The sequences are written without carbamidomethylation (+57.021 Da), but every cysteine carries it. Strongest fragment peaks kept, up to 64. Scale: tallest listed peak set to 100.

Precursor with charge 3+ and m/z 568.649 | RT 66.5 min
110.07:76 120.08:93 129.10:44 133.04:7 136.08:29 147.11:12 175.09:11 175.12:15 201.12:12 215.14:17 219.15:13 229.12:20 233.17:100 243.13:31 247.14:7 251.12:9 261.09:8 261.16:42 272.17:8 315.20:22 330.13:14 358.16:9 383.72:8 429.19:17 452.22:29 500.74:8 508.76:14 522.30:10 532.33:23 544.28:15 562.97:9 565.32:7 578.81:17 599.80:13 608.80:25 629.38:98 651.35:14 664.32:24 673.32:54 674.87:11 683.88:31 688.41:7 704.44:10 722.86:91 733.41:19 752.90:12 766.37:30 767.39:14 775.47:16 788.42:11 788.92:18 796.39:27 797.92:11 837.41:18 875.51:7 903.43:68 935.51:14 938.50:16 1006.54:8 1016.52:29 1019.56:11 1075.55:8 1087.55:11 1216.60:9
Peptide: KADFILSYHPPIFR
Chance of being right: 0.99
Modified residues: none; Molecular formula: C83H122N20O19; Share of listed intensity explained: 33%; Bond coverage: 8 of 13; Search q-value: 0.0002; Precursor neutral mass: 1702.925 Da; Residues the ladder does not order: D3-I5, S7-Y8, P11-F13
Ions assigned:
110.07:76(H immonium) 120.08:93(F immonium) 129.10:44(?) 133.04:7(?) 136.08:29(Y immonium) 147.11:12(?) 175.09:11(?) 175.12:15(y1+) 201.12:12(?) 215.14:17(?) 219.15:13(?) 229.12:20(?) 233.17:100(?) 243.13:31(?) 247.14:7(?) 251.12:9(?) 261.09:8(?) 261.16:42(?) 272.17:8(?) 315.20:22(y5++) 330.13:14(?) 358.16:9(?) 383.72:8(y6++) 429.19:17(?) 452.22:29(?) 500.74:8(?) 508.76:14(y8++) 522.30:10(?) 532.33:23(y4+) 544.28:15(?) 562.97:9(prec-NH3+++) 565.32:7(y9++) 578.81:17(?) 599.80:13(?) 608.80:25(?) 629.38:98(y5+) 651.35:14(?) 664.32:24(?) 673.32:54(?) 674.87:11(?) 683.88:31(?) 688.41:7(b6+) 704.44:10(?) 722.86:91(?) 733.41:19(?) 752.90:12(y12++) 766.37:30(?) 767.39:14(?) 775.47:16(?) 788.42:11(y13++) 788.92:18(y13++ isotope) 796.39:27(?) 797.92:11(?) 837.41:18(?) 875.51:7(?) 903.43:68(?) 935.51:14(?) 938.50:16(b8+) 1006.54:8(?) 1016.52:29(y8+) 1019.56:11(?) 1075.55:8(b9+) 1087.55:11(?) 1216.60:9(?)

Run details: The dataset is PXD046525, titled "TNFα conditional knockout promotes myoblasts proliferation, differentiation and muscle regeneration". This sample is of Mus musculus origin. Recorded for this sample: material: primary myoblasts; genotype: floxed control (Tnf flox); time: 2 days differentiation; extract: cytoplasmic protein fraction. The proteins were cleaved with trypsin. Acquisition: HCD on Orbitrap Exploris 480.